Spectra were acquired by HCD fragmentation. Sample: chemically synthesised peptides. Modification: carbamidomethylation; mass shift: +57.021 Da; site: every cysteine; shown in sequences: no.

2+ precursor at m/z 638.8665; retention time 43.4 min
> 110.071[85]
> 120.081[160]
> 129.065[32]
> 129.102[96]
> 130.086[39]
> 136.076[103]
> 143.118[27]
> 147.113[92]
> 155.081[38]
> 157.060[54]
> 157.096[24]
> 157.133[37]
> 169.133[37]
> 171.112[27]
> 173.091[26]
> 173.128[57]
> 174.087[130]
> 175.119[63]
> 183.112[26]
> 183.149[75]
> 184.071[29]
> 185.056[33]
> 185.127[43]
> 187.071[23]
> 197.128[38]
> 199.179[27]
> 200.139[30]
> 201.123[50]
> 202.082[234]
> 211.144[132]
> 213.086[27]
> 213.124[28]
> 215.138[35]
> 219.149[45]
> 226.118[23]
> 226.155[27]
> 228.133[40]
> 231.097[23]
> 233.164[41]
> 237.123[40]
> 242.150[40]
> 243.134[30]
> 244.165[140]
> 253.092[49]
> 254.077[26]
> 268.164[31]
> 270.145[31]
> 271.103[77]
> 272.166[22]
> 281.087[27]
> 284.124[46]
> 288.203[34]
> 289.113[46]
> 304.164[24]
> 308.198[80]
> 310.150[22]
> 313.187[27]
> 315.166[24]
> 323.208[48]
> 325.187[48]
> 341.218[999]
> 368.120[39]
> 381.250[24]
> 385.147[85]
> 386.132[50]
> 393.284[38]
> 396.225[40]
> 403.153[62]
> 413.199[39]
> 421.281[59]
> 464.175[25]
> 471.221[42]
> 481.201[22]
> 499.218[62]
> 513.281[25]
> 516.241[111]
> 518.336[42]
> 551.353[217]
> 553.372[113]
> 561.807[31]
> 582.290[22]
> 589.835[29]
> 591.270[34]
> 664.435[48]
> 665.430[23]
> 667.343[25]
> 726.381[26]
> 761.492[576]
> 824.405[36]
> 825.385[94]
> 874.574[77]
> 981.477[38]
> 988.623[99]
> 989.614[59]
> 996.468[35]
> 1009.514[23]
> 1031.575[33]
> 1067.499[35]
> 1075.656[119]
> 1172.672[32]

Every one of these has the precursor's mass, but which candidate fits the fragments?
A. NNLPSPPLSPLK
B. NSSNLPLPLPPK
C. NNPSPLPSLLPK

Chosen: B (NSSNLPLPLPPK). Matched fragment ions of the b and y series: 1 for A, 15 for B and 2 for C.

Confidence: very strong
Explained peaks:
y1: 147.113
y2: 244.165
y3: 341.218
y5: 551.353
y6: 664.435
y7: 761.492
y7^2+: 381.250
y8: 874.574
y9: 988.623
y10: 1075.656
b2: 202.082
b3: 289.113
b4: 403.153
b5: 516.241
b7: 726.381
y1-18: 129.102
y1-17: 130.086
y2-18: 226.155
y3-18: 323.208
b2-18: 184.071
b2-17: 185.056
b3-18: 271.103
b4-18: 385.147
b4-17: 386.132
b5-17: 499.218
a2: 174.087
internal-LP-28: 183.149
internal-NL-28: 200.139
internal-LP: 211.144
internal-NL: 228.133
internal-PLP: 308.198
internal-SNL: 315.166
internal-NLP: 325.187
internal-LPLP: 421.281
internal-PLPLP: 518.336